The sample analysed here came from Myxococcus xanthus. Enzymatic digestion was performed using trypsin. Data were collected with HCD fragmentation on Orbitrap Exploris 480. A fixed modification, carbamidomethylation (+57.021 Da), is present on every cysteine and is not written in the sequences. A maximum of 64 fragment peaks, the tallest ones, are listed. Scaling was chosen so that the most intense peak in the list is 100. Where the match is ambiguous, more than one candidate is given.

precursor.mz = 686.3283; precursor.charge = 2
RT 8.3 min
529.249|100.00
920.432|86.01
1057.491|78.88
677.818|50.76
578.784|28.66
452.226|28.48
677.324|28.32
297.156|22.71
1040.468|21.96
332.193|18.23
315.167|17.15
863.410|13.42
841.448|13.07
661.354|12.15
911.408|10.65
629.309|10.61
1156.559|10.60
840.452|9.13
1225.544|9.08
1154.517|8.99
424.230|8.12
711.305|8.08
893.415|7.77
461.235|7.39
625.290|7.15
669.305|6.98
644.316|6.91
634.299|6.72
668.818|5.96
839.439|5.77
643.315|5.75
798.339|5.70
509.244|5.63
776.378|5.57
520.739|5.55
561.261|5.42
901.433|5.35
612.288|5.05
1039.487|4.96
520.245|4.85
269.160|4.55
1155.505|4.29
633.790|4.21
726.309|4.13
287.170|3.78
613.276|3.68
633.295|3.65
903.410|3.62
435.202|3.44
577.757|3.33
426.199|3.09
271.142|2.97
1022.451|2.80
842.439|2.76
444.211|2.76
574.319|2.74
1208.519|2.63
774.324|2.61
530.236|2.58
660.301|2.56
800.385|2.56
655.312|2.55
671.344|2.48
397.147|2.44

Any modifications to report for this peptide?
No.

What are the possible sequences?
NTVHGSDSLENAK
Estimated probability: 0.99
Lower-ranked matches: none found

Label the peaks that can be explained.
287.170	a3
297.156	b3-H2O
315.167	b3
332.193	y3
397.147	int HGSD
424.230	a4
435.202	b4-NH3
444.211	y4-NH3
452.226	b4
461.235	y4
509.244	b5
520.245	y10-H2O++
520.739	b10++
529.249	y10++
574.319	y5
577.757	b11++
578.784	y11++
613.276	b12++
629.309	y12++
661.354	y6
677.324	precursor-H2O++
677.818	precursor-NH3++
711.305	b7
776.378	y7
798.339	b8
863.410	y8
893.415	b9-H2O
903.410	y9-NH3
920.432	y9
1022.451	b10-H2O
1039.487	y10-H2O
1040.468	b10
1057.491	y10
1154.517	b11
1156.559	y11
1208.519	b12-NH3
1225.544	b12

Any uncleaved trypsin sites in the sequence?
The peptide contains none.

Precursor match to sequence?
The calculated value is m/z 686.3286, and the resulting error is -0.4 ppm.